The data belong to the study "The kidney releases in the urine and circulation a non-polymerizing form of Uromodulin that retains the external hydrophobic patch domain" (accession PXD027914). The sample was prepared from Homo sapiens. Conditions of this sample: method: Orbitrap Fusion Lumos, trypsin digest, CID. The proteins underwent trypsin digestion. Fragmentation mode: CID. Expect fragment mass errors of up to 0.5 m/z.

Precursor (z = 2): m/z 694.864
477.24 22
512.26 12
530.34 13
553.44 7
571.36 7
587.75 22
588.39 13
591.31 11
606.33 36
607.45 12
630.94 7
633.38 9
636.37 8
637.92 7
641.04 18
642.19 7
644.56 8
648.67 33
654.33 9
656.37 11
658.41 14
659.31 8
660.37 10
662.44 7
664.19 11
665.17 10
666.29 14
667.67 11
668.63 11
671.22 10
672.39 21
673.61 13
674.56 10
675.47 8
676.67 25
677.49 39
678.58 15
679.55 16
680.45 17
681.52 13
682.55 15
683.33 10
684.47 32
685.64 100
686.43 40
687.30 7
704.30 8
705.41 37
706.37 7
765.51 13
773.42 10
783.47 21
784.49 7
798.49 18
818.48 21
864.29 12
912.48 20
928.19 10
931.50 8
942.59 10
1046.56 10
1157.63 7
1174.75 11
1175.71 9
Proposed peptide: GATLDLLVENMGR
Match confidence: 99%
Calculated monoisotopic mass: 1387.7129 Da | Matched intensity: 37% | Observed mass: 1387.713 Da | Order taken from the database: G1-A2, T3-L4, N10-M11, G12-R13
Peak identities: 477.24 is y4, 553.44 is b6-H2O, 571.36 is b6, 606.33 is y5, 607.45 is y5 iso1, 630.94 is y11++, 684.47 is b7, 685.64 is parent-H2O++, 705.41 is y6, 706.37 is y6 iso1, 765.51 is b8-H2O, 783.47 is b8, 784.49 is b8 iso1, 818.48 is y7, 912.48 is b9, 931.50 is y8, 1046.56 is y9, 1157.63 is b11